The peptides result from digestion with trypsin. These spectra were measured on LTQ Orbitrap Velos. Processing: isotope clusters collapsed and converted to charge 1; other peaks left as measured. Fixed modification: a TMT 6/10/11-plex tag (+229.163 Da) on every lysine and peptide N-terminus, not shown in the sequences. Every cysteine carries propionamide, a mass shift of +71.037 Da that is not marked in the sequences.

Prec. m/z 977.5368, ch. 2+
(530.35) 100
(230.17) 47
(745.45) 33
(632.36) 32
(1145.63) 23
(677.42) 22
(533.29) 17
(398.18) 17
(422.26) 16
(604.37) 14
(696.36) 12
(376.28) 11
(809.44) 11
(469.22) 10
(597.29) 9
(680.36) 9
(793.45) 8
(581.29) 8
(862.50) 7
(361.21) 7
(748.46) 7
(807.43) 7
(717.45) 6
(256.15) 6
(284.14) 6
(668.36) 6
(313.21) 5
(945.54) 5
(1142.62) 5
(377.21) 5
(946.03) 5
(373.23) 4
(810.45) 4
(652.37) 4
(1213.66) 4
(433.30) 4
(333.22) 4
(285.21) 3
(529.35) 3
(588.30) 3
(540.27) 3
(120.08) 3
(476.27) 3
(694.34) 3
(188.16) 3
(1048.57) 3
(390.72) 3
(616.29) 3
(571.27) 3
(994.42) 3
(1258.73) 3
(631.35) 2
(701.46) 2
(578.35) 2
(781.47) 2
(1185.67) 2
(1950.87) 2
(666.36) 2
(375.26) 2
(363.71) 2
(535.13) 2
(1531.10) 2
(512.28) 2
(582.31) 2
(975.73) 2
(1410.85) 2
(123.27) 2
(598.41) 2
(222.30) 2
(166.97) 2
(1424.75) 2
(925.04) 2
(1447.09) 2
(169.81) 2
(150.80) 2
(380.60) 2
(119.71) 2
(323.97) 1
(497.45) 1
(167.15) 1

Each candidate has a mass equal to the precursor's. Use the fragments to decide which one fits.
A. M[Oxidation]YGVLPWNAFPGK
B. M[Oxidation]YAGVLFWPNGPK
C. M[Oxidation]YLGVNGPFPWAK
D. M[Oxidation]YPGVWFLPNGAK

Answer A: M[Oxidation]YGVLPWNAFPGK. b and y ions that find a matching peak: 15 for A, 5 for B, 5 for C and 4 for D.

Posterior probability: 99%
Peak assignments: 376.28 [y1], 433.30 [y2], 530.35 [y3], 677.42 [y4], 748.46 [y5], 862.50 [y6], 1048.57 [y7], 1145.63 [y8], 1258.73 [y9], 377.21 [b1], 540.27 [b2], 597.29 [b3], 696.36 [b4], 809.44 [b5], 1424.75 [b10], 476.27 [b2-CH4SO], 533.29 [b3-CH4SO], 632.36 [b4-CH4SO], 745.45 [b5-CH4SO], 1142.62 [b8-CH4SO], 1213.66 [b9-CH4SO], 512.28 [a2], 668.36 [a4], 945.54 [prec-CH4SO++], 398.18 [int(PWN)], 469.22 [int(PWNA)], 616.29 [int(PWNAF)], 120.08 [Imm-F], 230.17 [cleaved tag]